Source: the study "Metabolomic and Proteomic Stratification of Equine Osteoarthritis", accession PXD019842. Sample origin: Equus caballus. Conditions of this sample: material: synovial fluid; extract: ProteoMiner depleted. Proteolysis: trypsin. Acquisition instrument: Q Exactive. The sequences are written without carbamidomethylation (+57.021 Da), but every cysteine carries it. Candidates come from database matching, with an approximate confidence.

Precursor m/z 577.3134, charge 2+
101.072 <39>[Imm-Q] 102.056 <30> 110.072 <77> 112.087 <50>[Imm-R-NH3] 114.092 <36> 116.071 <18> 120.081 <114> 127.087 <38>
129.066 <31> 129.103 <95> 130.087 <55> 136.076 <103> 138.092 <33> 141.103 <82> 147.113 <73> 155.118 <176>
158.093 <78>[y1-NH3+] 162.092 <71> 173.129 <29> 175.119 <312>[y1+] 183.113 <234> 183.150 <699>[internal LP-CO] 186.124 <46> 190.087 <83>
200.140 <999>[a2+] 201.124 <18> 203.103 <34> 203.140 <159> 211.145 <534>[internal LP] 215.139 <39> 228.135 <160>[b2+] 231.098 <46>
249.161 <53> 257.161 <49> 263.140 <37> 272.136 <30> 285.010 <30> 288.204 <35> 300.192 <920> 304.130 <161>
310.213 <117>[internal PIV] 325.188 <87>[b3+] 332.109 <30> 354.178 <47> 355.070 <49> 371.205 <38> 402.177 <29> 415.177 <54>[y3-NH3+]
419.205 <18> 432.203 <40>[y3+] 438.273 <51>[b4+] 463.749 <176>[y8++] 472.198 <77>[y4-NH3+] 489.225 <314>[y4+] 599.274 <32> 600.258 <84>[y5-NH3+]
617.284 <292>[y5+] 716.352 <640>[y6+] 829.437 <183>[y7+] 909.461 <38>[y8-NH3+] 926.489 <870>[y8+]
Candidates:
1. NLPIVQGPCR	confident, 99%
Modifications: only the fixed ones | Formula: C49H84N16O14S | Precursor mass error: +4.2 ppm | Matched intensity: 64% | Bonds covered: 7 of 9 | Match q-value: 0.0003 | Precursor neutral mass: 1152.612 Da | Cleavage: one end was not made by the enzyme | Residues the ladder does not order: N1-L2, P8-C9